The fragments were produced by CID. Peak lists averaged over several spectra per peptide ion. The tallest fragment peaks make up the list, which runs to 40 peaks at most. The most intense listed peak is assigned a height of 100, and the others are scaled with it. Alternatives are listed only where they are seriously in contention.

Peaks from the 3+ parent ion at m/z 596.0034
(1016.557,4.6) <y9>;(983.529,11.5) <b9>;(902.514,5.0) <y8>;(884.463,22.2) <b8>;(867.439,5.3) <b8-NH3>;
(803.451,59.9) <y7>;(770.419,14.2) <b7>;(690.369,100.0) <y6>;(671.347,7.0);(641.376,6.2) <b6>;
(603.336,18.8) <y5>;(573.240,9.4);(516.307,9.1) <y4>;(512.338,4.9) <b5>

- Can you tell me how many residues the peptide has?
  Number of residues: 16.

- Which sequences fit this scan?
  1. VVVLTEENVISSLDLR (confidence 0.99)